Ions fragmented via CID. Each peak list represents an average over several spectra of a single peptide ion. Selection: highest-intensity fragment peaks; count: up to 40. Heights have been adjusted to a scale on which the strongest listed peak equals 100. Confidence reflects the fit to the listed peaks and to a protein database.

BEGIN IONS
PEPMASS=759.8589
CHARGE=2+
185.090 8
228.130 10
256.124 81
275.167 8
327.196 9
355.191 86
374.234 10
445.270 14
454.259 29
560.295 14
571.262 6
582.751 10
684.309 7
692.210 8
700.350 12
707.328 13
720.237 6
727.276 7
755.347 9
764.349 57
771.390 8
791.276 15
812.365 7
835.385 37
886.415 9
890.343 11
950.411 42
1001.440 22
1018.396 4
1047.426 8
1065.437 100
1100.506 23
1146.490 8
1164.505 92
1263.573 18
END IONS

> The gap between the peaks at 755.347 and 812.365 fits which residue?
The two peaks differ by 57.018; this matches glycine (G), residue mass 57.021.

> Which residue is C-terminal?
Lysine, K.

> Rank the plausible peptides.
[Acetyl]-AAAVVDDAGM[Oxidation]DAVQK
Probability correct: 0.99

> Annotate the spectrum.
1065.437 = y10; 1164.505 = y11; 355.191 = b4; 256.124 = b3; 764.349 = y7; 950.411 = y9; 835.385 = y8; 454.259 = b5; 1100.506 = y11-CH4SO; 1001.440 = y10-CH4SO; 1263.573 = y12; 560.295 = y5; 445.270 = y4; 707.328 = y6; 700.350 = y7-CH4SO; 582.751 = y11^2; 374.234 = y3; 228.130 = a3; 886.415 = y9-CH4SO; 327.196 = a4; 755.347 = b8; 275.167 = y2; 1146.490 = y11-H2O; 771.390 = y8-CH4SO; 1047.426 = y10-H2O; 185.090 = b2; 812.365 = b9; 684.309 = b7

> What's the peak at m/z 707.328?
Peak at m/z 707.328, assigned y6: the last 6 residues (MDAVQK), charge 1+.

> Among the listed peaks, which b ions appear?
b2, b3, b4, b5, b7, b8 and b9.